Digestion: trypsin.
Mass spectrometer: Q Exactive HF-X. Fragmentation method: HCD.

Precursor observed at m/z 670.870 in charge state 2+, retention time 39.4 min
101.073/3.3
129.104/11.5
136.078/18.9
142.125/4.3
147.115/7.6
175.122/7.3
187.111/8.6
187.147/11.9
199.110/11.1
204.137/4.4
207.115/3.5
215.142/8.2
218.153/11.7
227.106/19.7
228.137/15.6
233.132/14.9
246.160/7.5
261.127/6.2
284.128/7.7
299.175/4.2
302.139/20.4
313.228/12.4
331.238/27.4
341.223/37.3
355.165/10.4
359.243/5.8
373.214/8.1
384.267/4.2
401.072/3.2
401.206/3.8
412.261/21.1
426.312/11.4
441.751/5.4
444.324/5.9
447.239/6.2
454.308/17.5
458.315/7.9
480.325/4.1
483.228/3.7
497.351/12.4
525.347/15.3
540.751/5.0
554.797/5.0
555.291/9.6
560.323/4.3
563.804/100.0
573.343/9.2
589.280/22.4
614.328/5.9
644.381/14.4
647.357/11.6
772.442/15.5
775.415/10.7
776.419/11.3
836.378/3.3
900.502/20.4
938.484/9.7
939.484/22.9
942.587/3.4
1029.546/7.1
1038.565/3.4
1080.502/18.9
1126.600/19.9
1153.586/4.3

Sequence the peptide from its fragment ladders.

Taking the precursor at m/z 670.870 with its charge of 2+, we get a neutral mass of 1339.725 Da.

y-ion series, C-terminus onward, starting at 19.018 (water plus a proton):
y1 175.122: +156.104 = R
y2 246.160: +71.038 = A
y3 359.243: +113.083 = L/I
y4 458.315: +99.072 = V
y5 573.343: +115.028 = D
y6 644.381: +71.038 = A
y7 772.442: +128.061 = Q
y8 900.502: +128.060 = Q
y9 1029.546: +129.044 = E
y10 1126.600: +97.054 = P
Between the last y ion and the whole peptide (MH+): 214.13 = a gap consistent with L/I + T

The steps fix <214.13>PEQQADVLAR, where a mass stands for residues that they leave open. Leu and Ile weigh the same, so both are written L.

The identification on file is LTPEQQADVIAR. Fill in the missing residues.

214.13: LT, 214.132 by calculation
Calculated mass 1339.710 Da; observed 1339.725 Da.

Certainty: 0.99
Ions assigned: 101.073 Imm-Q; 175.122 y1; 187.147 a2; 215.142 b2; 246.160 y2; 355.165 PEQ internal; 359.243 y3; 441.751 y8-18(2+); 458.315 y4; 483.228 PEQQ internal; 554.797 y10-18(2+); 555.291 y10-17(2+); 563.804 y10(2+); 573.343 y5; 614.328 y11(2+); 644.381 y6; 772.442 y7; 900.502 y8; 1029.546 y9; 1126.600 y10